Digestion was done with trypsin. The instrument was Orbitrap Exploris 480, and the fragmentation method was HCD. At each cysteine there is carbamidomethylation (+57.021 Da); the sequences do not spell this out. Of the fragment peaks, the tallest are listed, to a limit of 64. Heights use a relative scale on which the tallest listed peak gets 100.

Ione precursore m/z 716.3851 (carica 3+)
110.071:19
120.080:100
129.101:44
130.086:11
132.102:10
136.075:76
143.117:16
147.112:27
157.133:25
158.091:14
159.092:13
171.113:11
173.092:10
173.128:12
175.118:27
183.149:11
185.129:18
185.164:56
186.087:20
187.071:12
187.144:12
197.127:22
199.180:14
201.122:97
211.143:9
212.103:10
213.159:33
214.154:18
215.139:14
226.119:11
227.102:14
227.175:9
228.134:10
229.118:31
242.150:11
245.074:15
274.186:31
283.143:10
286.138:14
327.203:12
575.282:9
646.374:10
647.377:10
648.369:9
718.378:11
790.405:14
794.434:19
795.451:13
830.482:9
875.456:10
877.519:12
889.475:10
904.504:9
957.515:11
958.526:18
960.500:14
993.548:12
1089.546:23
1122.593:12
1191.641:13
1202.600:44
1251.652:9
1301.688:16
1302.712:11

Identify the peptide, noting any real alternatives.
LVNAYGEVVIEAVSKGEDVR, 0.99

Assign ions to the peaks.
Imm-Y at 136.08 | y1-NH3 at 158.09 | y1 at 175.12 | a2 at 185.16 | b2 at 213.16 | y2 at 274.19 | int(GEV) at 286.14 | b3 at 327.20 | y5 at 575.28 | y7 at 790.41 | y16++ at 875.46 | y8 at 889.48 | y9 at 960.50 | y10 at 1089.55 | y12 at 1301.69

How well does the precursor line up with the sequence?
Theoretical m/z = 716.3829, thus error = +3.0 ppm.

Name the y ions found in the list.
y1, y2, y5, y7, y8, y9, y10, y12 and y16.